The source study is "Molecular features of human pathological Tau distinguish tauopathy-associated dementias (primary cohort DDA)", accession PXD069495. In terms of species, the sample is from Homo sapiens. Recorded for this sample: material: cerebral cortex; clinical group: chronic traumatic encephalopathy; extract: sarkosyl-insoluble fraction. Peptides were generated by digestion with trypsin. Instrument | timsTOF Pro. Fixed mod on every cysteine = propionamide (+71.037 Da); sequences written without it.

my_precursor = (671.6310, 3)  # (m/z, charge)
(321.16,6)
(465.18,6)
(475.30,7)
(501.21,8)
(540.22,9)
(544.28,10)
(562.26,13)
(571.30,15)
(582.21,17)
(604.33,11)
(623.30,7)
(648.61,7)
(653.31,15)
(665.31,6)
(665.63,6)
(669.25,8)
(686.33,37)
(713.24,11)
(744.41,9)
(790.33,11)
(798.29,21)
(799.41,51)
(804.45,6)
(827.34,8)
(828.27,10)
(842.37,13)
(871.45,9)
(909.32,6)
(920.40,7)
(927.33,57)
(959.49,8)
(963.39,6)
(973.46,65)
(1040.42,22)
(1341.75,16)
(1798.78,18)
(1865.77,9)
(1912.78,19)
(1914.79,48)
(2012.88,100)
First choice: VDDHDSEEICLDHLCK
Certainty: very high
Lower-ranked matches: none found
Molecular formula: C82H129N23O32S2 | Calculated mass: 2011.8615 Da | Error: +4.8 ppm | Share of listed intensity explained: 64% | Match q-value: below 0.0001 | Source protein: Zinc finger CCCH-type antiviral protein 1 (ZC3HAV1, Q7Z2W4) | Position in protein: 504-519 | Organism: Homo sapiens | Order taken from the database: V1-D2, H4-D5, C15-K16
Fragment matches:
321.16 → y2
540.22 → int(CLDH)
571.30 → y4
582.21 → b5
665.63 → precursor-H2O+++
669.25 → b6
686.33 → y5
790.33 → b13++
798.29 → b7
799.41 → y6
842.37 → y13++
909.32 → b8-H2O
927.33 → b8
973.46 → y7
1040.42 → b9
1798.78 → y14
2012.88 → precursor